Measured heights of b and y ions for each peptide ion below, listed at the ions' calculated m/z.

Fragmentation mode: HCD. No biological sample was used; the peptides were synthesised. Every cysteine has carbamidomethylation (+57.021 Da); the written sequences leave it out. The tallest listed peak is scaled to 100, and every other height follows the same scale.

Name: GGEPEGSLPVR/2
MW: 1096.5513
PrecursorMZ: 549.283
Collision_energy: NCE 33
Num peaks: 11
115.050 10 b2
175.119 54 y1
244.093 8 b3
371.240 20 y3
427.740 100 y8^2+
470.188 5 b5
484.324 12 y4
571.356 10 y5
628.378 74 y6
757.420 43 y7
854.473 60 y8

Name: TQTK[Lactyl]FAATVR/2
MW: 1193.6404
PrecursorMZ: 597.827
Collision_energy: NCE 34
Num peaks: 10
175.119 19 y1
230.114 37 b2
274.187 3 y2
331.161 8 b3
375.235 10 y3
446.272 17 y4
517.309 33 y5
664.378 73 y6
864.494 35 y7
965.541 100 y8

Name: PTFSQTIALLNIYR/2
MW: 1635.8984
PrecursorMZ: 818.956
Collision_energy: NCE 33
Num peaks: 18
175.119 60 y1
199.108 61 b2
338.182 16 y2
346.176 14 b3
433.208 16 b4
451.266 8 y3
561.267 7 b5
565.309 24 y4
662.314 5 b6
678.393 29 y5
791.477 28 y6
862.515 100 y7
975.599 64 y8
1076.646 83 y9
1204.705 38 y10
1291.737 72 y11
1438.805 44 y12
1539.853 13 y13

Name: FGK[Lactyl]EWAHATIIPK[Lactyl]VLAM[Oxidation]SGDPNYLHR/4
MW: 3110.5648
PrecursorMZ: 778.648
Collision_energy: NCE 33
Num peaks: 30
175.119 27 y1
205.097 4 b2
312.178 21 y2
400.214 30 y6^2+
405.213 14 b3
425.262 12 y3
464.719 12 b7^2+
486.238 5 y8^2+
500.238 5 b8^2+
529.754 6 y9^2+
550.762 16 b9^2+
588.325 15 y4
595.970 7 y15^3+
603.272 5 y10^2+
638.791 5 y11^2+
702.368 7 y5
799.421 100 y6
861.964 9 b14^2+
893.451 31 y15^2+
914.448 7 y7
928.431 6 b7
971.469 23 y8
999.468 13 b8
1058.501 26 y9
1100.516 20 b9
1205.537 13 y10
1213.600 32 b10
1276.574 15 y11
1326.684 56 b11
1389.658 12 y12

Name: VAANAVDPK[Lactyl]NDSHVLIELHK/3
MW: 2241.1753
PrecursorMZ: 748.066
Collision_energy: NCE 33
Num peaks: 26
147.113 18 y1
171.113 52 b2
242.150 20 b3
284.172 22 y2
356.193 13 b4
397.256 9 y3
427.230 14 b5
526.298 18 y4
639.382 7 y5
752.466 15 y6
752.910 4 y12^2+
801.436 100 y13^2+
851.535 8 y7
858.949 27 y14^2+
908.484 12 y15^2+
923.471 7 b17^2+
938.494 4 b9
944.002 4 y16^2+
988.594 5 y8
1036.542 5 y18^2+
1052.537 4 b10
1075.626 12 y9
1190.653 6 y10
1304.696 15 y11
1504.812 3 y12
1601.865 10 y13

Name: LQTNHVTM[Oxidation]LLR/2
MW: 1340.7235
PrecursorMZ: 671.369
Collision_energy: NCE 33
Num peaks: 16
175.119 100 y1
242.150 94 b2
288.203 24 y2
325.189 14 y5^2+
343.198 27 b3
443.252 24 y7^2+
500.274 16 y8^2+
550.798 42 y9^2+
594.299 27 b5
649.370 56 y5
693.368 15 b6
748.439 66 y6
885.497 39 y7
999.540 65 y8
1054.535 16 b9
1100.588 70 y9

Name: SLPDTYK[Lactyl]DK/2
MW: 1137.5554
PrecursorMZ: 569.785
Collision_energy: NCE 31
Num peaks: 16
147.113 28 y1
201.123 23 b2
262.140 6 y2
298.176 8 b3
313.163 4 y4^2+
439.219 2 b7^2+
462.256 9 y3
469.727 100 y7^2+
514.251 1 b5
625.319 10 y4
677.314 4 b6
726.367 32 y5
841.394 29 y6
877.430 1 b7
938.447 51 y7
992.457 1 b8

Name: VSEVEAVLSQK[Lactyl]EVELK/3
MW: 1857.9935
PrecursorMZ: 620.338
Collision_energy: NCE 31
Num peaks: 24
147.113 100 y1
187.108 33 b2
260.197 50 y2
316.150 53 b3
389.239 42 y3
409.237 34 y6^2+
415.219 35 b4
488.308 40 y4
544.261 7 b5
573.324 17 y9^2+
615.298 86 b6
617.350 36 y5
714.367 56 b7
722.898 2 y12^2+
772.432 4 y13^2+
817.467 73 y6
827.451 16 b8
880.470 3 y15^2+
945.525 24 y7
1032.557 78 y8
1145.641 20 y9
1244.710 3 y10
1315.747 1 y11
1371.700 2 b12

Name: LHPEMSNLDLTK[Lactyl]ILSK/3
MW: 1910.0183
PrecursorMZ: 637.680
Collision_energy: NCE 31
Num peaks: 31
147.113 29 y1
234.145 78 y2
251.150 89 b2
304.647 3 b5^2+
330.718 3 y5^2+
347.229 57 y3
348.163 1 b6^2+
381.242 20 y6^2+
405.184 11 b7^2+
437.784 10 y7^2+
460.313 44 y4
461.726 8 b8^2+
477.246 17 b4
519.240 9 b9^2+
575.782 3 b10^2+
608.286 19 b5
626.306 1 b11^2+
660.429 60 y5
695.318 10 b6
726.364 23 b12^2+
761.477 100 y6
809.361 99 b7
830.945 2 y14^2+
874.561 51 y7
899.474 2 y15^2+
922.445 7 b8
989.588 70 y8
1037.472 44 b9
1102.672 4 y9
1150.556 7 b10
1451.720 2 b12